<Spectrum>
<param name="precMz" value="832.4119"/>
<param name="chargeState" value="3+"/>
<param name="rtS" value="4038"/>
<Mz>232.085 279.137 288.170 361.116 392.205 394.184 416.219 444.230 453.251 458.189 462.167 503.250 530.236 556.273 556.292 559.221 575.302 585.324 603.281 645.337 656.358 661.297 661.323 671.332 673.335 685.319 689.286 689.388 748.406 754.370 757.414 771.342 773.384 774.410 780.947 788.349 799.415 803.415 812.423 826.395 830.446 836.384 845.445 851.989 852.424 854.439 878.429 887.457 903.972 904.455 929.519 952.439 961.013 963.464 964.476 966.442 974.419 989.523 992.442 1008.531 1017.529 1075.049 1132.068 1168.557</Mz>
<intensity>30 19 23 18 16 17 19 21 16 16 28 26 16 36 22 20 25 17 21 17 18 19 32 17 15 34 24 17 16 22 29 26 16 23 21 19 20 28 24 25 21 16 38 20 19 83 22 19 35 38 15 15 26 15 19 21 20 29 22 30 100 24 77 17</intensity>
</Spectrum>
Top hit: TMNDGGIVPDLTTYSHLVETFGK (good)
Elemental formula: C110H171N27O37S
Theoretical neutral mass: 2494.2050 Da
Precursor error: +3.6 ppm
Intensity explained: 31%
Neutral mass: 2494.214 Da
Stretches of unproven order: T1-M2, G5-I7, P9-D10, L11-Y14, S15-K23
Interpreted peaks: y9 (1017.529); y13++ (748.406); y15++ (854.439); y16++ (903.972); y20++ (1075.049); y21++ (1132.068); b4 (462.167); b7 (689.286); y19-H2O++ (1008.531); b8-NH3 (771.342); a7 (661.297); prec-H2O+++ (826.395); int. MND (361.116)

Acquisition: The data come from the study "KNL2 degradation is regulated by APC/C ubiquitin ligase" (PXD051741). Material from Arabidopsis thaliana was analysed. Proteins were cut into peptides with trypsin. The mass spectrometer used for acquisition was maXis.